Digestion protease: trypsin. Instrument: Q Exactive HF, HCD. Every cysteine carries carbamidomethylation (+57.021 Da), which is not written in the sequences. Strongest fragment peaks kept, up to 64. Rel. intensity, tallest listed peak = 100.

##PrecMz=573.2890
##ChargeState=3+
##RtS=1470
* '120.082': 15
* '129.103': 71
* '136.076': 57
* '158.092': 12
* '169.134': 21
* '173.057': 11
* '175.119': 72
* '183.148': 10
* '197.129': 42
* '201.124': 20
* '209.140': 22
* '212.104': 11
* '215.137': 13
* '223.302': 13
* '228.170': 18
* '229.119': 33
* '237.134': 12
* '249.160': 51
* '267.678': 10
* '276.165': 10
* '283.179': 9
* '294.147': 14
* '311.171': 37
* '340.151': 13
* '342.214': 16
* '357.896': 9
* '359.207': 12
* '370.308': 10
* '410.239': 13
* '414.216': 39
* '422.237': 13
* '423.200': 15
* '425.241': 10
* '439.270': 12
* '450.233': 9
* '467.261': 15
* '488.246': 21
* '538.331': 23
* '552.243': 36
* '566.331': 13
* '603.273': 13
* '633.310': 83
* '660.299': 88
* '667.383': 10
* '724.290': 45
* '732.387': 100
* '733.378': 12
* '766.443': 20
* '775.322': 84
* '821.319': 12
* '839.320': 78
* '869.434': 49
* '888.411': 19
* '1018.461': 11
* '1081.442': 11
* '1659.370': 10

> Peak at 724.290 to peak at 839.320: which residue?
They sit 115.030 apart, and that matches aspartate (D) (residue mass 115.027).

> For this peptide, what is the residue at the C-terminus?
Arginine, R.

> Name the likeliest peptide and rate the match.
VKNPVVELDGDEM(ox)TR [very high, 99%]

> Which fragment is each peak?
158.092 [y1-NH3]; 175.119 [y1]; 212.104 [y3++]; 228.170 [b2]; 276.165 [y2]; 311.171 [int NPV]; 342.214 [b3]; 410.239 [int NPVV]; 422.237 [b4-NH3]; 423.200 [y3]; 425.241 [int PVVE]; 439.270 [b4]; 488.246 [y4-CH4SO]; 538.331 [b5]; 552.243 [y4]; 603.273 [y5-CH4SO]; 724.290 [y6]; 766.443 [b7]; 775.322 [y7-CH4SO]; 839.320 [y7]; 1081.442 [y9]

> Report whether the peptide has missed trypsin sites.
1, on the C-terminal side of K2.